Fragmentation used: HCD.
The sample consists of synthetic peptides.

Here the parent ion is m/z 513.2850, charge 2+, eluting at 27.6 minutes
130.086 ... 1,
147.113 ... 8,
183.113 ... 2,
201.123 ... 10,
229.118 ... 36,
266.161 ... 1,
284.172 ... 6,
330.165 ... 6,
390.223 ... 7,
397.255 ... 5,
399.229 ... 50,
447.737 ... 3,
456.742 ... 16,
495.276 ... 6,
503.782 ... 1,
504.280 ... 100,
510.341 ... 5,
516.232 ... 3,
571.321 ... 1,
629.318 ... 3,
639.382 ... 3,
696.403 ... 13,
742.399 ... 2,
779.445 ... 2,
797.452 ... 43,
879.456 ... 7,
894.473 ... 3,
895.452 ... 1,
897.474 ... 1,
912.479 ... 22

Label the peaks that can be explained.
y1 +K 147.113; y2 +H 284.172; y3 +L 397.255; y4 +I 510.341; y5 +E 639.382; y6 +G 696.403; y7 +T 797.452; y7^2+ 399.229; y8 +D 912.479; y8^2+ 456.742; b2 +ID 229.118; b3 +T 330.165; b5 +GE 516.232; b6 +I 629.318; b7 +L 742.399; b8 +H 879.456; y1-NH3 130.086; y2-H2O 266.161; y7-H2O 779.445; y7-H2O^2+ 390.223; y8-H2O 894.473; y8-NH3 895.452; y8-H2O^2+ 447.737; a2 201.123; precursor-H2O^2+ 504.280

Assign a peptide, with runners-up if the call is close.
IDTGEILHK - very high

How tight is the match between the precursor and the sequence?
Theoretical m/z 513.2849; mass error +0.1 ppm.

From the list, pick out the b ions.
b2, b3, b5, b6, b7 and b8.

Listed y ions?
y1, y2, y3, y4, y5, y6, y7 and y8.

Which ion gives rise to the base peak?
m/z 504.280 is due to precursor-H2O^2+, that is, the whole peptide after loss of water.